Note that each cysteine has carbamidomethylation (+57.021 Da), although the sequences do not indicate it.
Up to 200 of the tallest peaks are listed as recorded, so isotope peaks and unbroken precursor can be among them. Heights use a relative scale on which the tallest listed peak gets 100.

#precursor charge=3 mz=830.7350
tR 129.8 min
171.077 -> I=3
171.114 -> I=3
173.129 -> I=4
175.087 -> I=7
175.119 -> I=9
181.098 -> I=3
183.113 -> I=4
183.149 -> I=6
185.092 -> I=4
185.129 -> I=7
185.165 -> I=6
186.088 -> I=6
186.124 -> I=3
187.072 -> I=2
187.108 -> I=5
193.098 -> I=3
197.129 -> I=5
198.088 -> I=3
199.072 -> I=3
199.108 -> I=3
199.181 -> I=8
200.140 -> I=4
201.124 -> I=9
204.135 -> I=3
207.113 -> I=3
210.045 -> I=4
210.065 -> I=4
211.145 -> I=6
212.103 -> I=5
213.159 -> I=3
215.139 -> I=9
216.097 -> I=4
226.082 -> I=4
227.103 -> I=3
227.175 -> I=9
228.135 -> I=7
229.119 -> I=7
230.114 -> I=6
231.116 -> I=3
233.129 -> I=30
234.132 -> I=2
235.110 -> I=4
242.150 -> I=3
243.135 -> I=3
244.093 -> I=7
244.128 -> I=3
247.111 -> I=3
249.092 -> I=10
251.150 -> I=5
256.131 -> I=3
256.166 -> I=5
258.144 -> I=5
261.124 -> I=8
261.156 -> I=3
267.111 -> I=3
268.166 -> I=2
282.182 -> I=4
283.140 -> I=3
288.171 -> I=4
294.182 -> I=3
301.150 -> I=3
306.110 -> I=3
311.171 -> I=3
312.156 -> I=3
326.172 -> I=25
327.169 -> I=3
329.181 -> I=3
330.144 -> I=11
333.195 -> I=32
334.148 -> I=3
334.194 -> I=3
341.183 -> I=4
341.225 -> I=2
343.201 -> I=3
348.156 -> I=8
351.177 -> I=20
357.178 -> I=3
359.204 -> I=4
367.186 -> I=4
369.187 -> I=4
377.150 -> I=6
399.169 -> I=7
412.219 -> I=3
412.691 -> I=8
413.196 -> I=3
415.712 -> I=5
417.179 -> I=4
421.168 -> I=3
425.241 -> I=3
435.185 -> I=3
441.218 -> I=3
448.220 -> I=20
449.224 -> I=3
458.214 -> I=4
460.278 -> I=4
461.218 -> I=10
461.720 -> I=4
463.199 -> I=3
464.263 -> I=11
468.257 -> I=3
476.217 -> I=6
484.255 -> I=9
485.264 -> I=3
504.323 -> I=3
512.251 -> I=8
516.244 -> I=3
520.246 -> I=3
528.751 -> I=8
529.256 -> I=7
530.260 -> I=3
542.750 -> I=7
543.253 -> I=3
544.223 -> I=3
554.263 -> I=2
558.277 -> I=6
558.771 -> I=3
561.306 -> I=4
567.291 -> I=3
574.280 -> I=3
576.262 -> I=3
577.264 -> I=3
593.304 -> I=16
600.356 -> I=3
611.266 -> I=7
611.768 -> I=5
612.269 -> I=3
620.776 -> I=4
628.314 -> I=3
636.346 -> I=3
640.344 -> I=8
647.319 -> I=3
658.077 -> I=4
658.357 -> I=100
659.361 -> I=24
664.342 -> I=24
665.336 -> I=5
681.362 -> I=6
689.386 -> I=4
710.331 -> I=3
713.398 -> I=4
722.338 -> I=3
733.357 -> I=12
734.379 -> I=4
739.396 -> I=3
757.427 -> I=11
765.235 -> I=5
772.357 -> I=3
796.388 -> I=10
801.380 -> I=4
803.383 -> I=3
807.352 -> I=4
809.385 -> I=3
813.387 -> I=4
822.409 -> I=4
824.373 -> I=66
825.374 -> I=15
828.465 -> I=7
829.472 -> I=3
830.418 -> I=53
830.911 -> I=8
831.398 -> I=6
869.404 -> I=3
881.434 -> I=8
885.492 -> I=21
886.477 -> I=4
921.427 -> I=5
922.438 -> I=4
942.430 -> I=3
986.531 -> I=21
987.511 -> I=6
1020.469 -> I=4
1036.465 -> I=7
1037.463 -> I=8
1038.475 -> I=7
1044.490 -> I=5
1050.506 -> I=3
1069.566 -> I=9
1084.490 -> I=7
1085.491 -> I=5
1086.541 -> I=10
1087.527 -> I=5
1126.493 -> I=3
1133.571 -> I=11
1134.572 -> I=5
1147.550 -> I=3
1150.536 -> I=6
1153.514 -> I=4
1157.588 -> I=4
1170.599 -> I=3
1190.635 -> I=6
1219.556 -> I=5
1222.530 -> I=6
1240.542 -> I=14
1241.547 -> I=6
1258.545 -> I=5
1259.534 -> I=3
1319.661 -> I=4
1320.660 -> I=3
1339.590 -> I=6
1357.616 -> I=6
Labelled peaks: y2 +WK at 333.195, y3 +D at 448.220, y4 +L at 561.306, y5 +P at 658.357, y6 +V at 757.427, y7 +A at 828.465, y8 +G at 885.492, y9 +T at 986.531, y10 +M[Oxidation] at 1133.571, y10^2 at 567.291, y12 +SV at 1319.661, b3 +NVH at 351.177, b4 +L at 464.263, b5 +E at 593.304, b6 +A at 664.342, b7 +C at 824.373, b7^2 at 412.691, b8 +P at 921.427, b8^2 at 461.218, b9 +Y at 1084.490, b9^2 at 542.750, b11 +SS at 1258.545, b12 +V at 1357.616, y3-NH3^2 at 216.097, y5-H2O at 640.344, y10-CH4SO at 1069.566, y10-H2O^2 at 558.277, y10-NH3^2 at 558.771, b3-NH3 at 334.148, b6-NH3 at 647.319, b7-NH3 at 807.352, b10-H2O at 1153.514, b11-H2O at 1240.542, b11-H2O^2 at 620.776, a2 at 186.124, a6 at 636.346, internal AV at 171.114, internal PL-CO at 183.149, internal SV at 187.108, internal VP at 197.129, internal LD-CO at 201.124, internal PL at 211.145, internal TGA-H2O at 212.103, internal LE-CO at 215.139, internal GAV at 228.135, internal LD at 229.119, internal TGA at 230.114, internal PY-CO at 233.129, internal LE at 243.135, internal VM[Oxidation] at 247.111, internal M[Oxidation]T at 249.092, internal HL at 251.150, internal PY at 261.124, internal AVP at 268.166, internal PLD at 326.172, internal TGAV at 329.181, internal PYS-H2O at 330.144, internal PYS at 348.156, internal M[Oxidation]TGA at 377.150, internal VPLD at 425.241, internal PLDW at 512.251, internal PY-CO M+1 at 234.132, b7^2 M+1 at 413.196, y3 M+1 at 449.224, b8^2 M+1 at 461.720, b9^2 M+1 at 543.253, y5 M+1 at 659.361, b7 M+1 at 825.374, y7 M+1 at 829.472, b8 M+1 at 922.438, b9 M+1 at 1085.491, y10 M+1 at 1134.572, b11-H2O M+1 at 1241.547, y12 M+1 at 1320.660
Proposed peptides:
  NVHLEACPYSSVM[Oxidation]TGAVPLDWK, probability 99%
Mods: oxidation on M13
Precursor mass error: +4.5 ppm
Intensity explained: 56%
Cleavages seen: 18 of 21
Protein: adenosine deaminase (adah-1, H2KYI5)
Organism: Caenorhabditis elegans
Observed mass: 2489.183 Da
Order taken from the database: N1-H3, W21-K22

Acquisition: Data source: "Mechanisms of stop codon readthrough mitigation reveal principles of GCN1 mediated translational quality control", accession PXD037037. Species in the dataset: Caenorhabditis elegans and Homo sapiens. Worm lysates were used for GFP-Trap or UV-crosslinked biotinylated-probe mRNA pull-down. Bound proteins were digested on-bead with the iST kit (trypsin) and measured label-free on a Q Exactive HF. Proteolytic enzyme: trypsin. Spectra from Q Exactive HF, fragmentation method HCD.